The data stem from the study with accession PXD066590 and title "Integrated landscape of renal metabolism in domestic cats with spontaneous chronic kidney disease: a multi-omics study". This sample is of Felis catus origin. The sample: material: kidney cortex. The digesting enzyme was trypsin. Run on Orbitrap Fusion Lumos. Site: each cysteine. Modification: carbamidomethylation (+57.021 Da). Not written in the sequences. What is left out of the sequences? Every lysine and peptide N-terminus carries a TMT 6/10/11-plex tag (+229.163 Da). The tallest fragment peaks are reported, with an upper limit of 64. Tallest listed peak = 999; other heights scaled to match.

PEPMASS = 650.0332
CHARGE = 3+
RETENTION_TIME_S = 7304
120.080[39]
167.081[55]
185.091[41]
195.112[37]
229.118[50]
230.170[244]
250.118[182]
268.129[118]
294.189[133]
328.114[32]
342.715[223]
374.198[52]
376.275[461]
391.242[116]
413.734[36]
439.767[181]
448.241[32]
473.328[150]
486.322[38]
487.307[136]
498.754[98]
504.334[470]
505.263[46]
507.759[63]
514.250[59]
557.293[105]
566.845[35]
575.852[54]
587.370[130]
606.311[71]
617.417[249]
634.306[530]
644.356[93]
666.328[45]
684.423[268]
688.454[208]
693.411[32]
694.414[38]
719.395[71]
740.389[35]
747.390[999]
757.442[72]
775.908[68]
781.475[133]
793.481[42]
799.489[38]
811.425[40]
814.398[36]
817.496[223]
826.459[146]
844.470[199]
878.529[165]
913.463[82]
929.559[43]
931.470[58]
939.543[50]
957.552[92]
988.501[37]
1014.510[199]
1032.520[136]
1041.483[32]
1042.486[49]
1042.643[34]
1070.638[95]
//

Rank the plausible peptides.
SMGELPSTVEALQK
Estimated confidence: 0.99

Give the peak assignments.
747.390 -> b5, 634.306 -> b4, 504.334 -> y2, 376.275 -> y1, 617.417 -> y3, 230.170 -> whole tag, 817.496 -> y5, 688.454 -> y4, 1014.510 -> b8-H2O, 487.307 -> y2-NH3, 1032.520 -> b8, 644.356 -> parent-NH3+++, 913.463 -> b7-H2O, 719.395 -> a5, 606.311 -> a4, 514.250 -> int(PSTVE), 931.470 -> b7, 167.081 -> int(PS-H2O), 229.118 -> int(VE), 505.263 -> b3, 185.091 -> int(PS), 486.322 -> y2-H2O, 799.489 -> y5-H2O, 448.241 -> b2
Probably mixed in: AAGTGGLSLLPPPPGGK (3+), giving 587.370 -> y4, 684.423 -> y5, 757.442 -> b7, 781.475 -> y6, 844.470 -> b8, 878.529 -> y7, 957.552 -> b9, 1070.638 -> b10